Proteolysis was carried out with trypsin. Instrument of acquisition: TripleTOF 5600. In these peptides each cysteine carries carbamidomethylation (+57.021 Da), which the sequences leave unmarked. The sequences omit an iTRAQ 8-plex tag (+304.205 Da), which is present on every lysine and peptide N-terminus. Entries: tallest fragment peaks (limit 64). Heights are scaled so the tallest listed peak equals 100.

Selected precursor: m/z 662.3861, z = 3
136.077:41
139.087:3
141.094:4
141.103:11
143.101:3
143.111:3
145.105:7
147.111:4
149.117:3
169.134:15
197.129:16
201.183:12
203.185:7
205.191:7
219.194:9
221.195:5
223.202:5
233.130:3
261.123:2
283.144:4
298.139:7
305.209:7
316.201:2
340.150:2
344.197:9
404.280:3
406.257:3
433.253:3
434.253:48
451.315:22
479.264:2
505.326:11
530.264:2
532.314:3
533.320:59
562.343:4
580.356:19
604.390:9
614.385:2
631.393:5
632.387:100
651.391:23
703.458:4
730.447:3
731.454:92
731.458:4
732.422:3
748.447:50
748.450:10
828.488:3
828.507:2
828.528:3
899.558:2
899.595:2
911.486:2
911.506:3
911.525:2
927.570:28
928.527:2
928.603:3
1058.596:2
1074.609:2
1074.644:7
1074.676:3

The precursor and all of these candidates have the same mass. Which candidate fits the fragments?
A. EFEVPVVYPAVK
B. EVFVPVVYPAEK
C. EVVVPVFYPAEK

Choose C, EVVVPVFYPAEK. Ion types: b and y; matched: 2 for A, 8 for B and 12 for C.

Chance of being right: 99%
Fragment annotation:
451.315 y1+
580.356 y2+
651.391 y3+
748.450 y4+
911.506 y5+
434.253 b1+
533.320 b2+
632.387 b3+
731.458 b4+
828.507 b5+
927.570 b6+
1074.644 b7+
562.343 y2-H2O+
614.385 b3-H2O+
406.257 a1+
505.326 a2+
604.390 a3+
703.458 a4+
169.134 int VP-CO
197.129 int VP
261.123 int YP
298.139 int PAE
344.197 int PVF
136.077 Y immonium
305.209 intact tag